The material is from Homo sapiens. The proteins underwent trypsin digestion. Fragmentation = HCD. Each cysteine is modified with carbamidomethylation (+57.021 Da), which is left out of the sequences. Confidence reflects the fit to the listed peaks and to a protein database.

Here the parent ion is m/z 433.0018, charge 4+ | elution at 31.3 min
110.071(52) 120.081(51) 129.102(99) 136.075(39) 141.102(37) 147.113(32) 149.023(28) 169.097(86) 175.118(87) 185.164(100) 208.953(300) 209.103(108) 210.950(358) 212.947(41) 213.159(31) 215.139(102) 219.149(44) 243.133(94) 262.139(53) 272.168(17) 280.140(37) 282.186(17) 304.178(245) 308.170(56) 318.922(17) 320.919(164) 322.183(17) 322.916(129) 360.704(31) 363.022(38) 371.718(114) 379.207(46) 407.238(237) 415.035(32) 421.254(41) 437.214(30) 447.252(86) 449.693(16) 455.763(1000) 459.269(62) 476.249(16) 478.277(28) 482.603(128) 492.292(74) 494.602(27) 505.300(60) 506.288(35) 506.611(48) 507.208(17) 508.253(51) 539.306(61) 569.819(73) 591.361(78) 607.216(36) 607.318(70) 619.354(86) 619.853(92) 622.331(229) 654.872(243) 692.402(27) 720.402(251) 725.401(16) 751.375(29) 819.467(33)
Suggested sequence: IVAHAVEVPAVQSPRR
Confidence: 99%
Mods: none; Monoisotopic mass: 1727.9795 Da; Cleavages seen: 12 of 15; Protein match: Sororin (CDCA5, Q96FF9); Location: 63-78; Order not fixed by the main ion series: Q12-R15
Interpreted peaks:
mz,ion
110.071,Imm-H
141.102,int PA-CO
169.097,int PA
175.118,y1
185.164,a2
209.103,int AH
213.159,b2
280.140,int AHA
304.178,y8 3+
308.170,int VAH
322.183,y5 2+
360.704,b7 2+
371.718,y6 2+
379.207,int VAHA
407.238,y7 2+
421.254,b4
437.214,int HAVE
447.252,y8-NH3 2+
455.763,y8 2+
482.603,y13 3+
492.292,b5
505.300,y9 2+
539.306,y15 3+
569.819,y10 2+
591.361,b6
619.354,y11 2+
619.853,y11 2+ iso1
654.872,y12 2+
720.402,b7
725.401,y6-NH3
819.467,b8